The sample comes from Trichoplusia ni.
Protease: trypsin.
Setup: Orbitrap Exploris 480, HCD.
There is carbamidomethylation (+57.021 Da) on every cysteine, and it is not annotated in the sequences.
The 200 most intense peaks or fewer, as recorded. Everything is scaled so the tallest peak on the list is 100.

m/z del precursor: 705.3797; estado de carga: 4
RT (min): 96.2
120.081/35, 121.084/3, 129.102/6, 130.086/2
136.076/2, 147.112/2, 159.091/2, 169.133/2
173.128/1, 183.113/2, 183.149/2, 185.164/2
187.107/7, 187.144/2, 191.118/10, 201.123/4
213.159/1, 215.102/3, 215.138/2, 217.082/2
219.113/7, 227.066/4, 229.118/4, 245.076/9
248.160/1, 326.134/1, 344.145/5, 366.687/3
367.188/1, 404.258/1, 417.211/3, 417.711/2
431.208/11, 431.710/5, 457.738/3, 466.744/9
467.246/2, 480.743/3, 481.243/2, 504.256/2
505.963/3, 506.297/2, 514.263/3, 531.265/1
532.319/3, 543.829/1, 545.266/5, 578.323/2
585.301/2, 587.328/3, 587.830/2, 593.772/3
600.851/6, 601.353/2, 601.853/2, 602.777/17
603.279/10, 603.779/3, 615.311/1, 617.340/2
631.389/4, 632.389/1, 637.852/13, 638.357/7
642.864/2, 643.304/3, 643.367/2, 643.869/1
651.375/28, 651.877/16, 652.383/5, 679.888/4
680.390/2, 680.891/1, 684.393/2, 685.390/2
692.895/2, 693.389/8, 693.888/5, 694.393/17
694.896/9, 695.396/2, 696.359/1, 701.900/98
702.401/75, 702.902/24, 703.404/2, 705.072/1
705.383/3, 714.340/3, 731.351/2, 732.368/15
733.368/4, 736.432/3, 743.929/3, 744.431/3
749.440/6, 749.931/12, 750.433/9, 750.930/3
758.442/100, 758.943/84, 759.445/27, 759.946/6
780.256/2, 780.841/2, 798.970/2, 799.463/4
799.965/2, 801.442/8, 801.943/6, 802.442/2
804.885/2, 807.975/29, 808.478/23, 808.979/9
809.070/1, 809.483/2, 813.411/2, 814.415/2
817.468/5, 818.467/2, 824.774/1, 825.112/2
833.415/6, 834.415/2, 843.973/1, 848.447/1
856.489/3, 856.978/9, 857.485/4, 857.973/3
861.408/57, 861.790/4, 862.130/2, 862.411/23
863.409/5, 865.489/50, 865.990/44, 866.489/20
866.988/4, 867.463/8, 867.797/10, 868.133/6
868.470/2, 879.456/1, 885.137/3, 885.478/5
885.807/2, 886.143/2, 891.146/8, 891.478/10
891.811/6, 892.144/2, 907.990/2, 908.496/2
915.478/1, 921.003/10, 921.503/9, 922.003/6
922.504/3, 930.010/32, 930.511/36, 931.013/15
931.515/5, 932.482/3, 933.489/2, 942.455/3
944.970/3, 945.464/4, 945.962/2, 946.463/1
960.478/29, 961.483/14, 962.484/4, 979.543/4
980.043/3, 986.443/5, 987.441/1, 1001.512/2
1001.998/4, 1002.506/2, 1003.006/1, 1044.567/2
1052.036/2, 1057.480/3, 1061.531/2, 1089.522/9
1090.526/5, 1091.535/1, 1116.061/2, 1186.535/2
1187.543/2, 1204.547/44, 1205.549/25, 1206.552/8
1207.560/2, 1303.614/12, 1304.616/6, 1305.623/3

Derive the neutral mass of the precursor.
Take the m/z, subtract 1.00728, multiply what remains by 4, and you get 2817.490 Da.

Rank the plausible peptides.
FAERLDEVEDVLTTNRIWVQRTK [99%]

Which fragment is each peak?
120.081 → immonium F
121.084 → immonium F isotope
129.102 → y1-H2O+
130.086 → y1-NH3+
147.112 → y1+
159.091 → immonium W
185.164 → internal VL-CO
187.107 → internal DV-CO
187.144 → internal LT-CO
191.118 → a2+
201.123 → internal LD-CO
213.159 → internal VL
215.102 → internal DV
215.138 → internal LT
217.082 → internal DE-CO
219.113 → b2+
227.066 → internal DE-H2O
229.118 → internal LD
245.076 → internal DE
248.160 → y2+
326.134 → internal DEV-H2O
344.145 → internal DEV
366.687 → b6++
367.188 → b6++ isotope
404.258 → y3+
431.208 → b7++
431.710 → b7++ isotope
480.743 → b8++
481.243 → b8++ isotope
504.256 → b4+
505.963 → y12+++
506.297 → y12+++ isotope
514.263 → internal ERLD
532.319 → y4+
543.829 → y8++
545.266 → b9++
593.772 → b10-H2O++
600.851 → y9++
601.353 → y9++ isotope
601.853 → y9++ 2nd isotope
602.777 → b10++
603.279 → b10++ isotope
603.779 → b10++ 2nd isotope
617.340 → b5+
631.389 → y5+
632.389 → y5+ isotope
642.864 → y10-NH3++
643.304 → b11-H2O++
643.367 → y10-NH3++ isotope
643.869 → y10-NH3++ 2nd isotope
651.375 → y10++
651.877 → y10++ isotope
652.383 → y10++ 2nd isotope
692.895 → y11-H2O++
693.389 → y11-NH3++
693.888 → y11-NH3++ isotope
701.900 → y11++
702.401 → y11++ isotope
702.902 → y11++ 2nd isotope
703.404 → y11++ 3rd isotope
732.368 → b6+
733.368 → b6+ isotope
749.440 → y12-H2O++
749.931 → y12-NH3++
750.433 → y12-NH3++ isotope
750.930 → y12-NH3++ 2nd isotope
758.442 → y12++
758.943 → y12++ isotope
759.445 → y12++ 2nd isotope
759.946 → y12++ 3rd isotope
798.970 → y13-H2O++
799.463 → y6-H2O+
807.975 → y13++
808.478 → y13++ isotope
808.979 → y13++ 2nd isotope
809.483 → y13++ 3rd isotope
817.468 → y6+
818.467 → y6+ isotope
833.415 → a7+
834.415 → a7+ isotope
856.489 → y14-H2O++
856.978 → y14-NH3++
857.485 → y14-NH3++ isotope
861.408 → b7+
862.411 → b7+ isotope
863.409 → b7+ 2nd isotope
865.489 → y14++
865.990 → y14++ isotope
866.489 → y14++ 2nd isotope
866.988 → y14++ 3rd isotope
867.463 → y21+++
867.797 → y21+++ isotope
868.133 → y21+++ 2nd isotope
868.470 → y21+++ 3rd isotope
891.146 → y22+++
891.478 → y22+++ isotope
891.811 → y22+++ 2nd isotope
892.144 → y22+++ 3rd isotope
921.003 → y15-H2O++
921.503 → y15-H2O++ isotope
922.003 → y15-H2O++ 2nd isotope
922.504 → y15-H2O++ 3rd isotope
930.010 → y15++
930.511 → y15++ isotope
931.013 → y15++ 2nd isotope
931.515 → y15++ 3rd isotope
932.482 → a8+
933.489 → a8+ isotope
944.970 → b16++
945.464 → b16++ isotope
945.962 → b16++ 2nd isotope
946.463 → b16++ 3rd isotope
960.478 → b8+
961.483 → b8+ isotope
962.484 → b8+ 2nd isotope
979.543 → y16++
980.043 → y16++ isotope
1001.512 → b17++
1061.531 → a9+
1089.522 → b9+
1090.526 → b9+ isotope
1091.535 → b9+ 2nd isotope
1186.535 → b10-H2O+
1187.543 → b10-H2O+ isotope
1204.547 → b10+
1205.549 → b10+ isotope
1206.552 → b10+ 2nd isotope
1207.560 → b10+ 3rd isotope
1303.614 → b11+
1304.616 → b11+ isotope
1305.623 → b11+ 2nd isotope

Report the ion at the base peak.
The ion y12++ gives the peak at m/z 758.442; it corresponds to the last 12 residues (LTTNRIWVQRTK), charge 2+.

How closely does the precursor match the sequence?
Referenced to the computed m/z of 705.3766, the error is +4.4 ppm.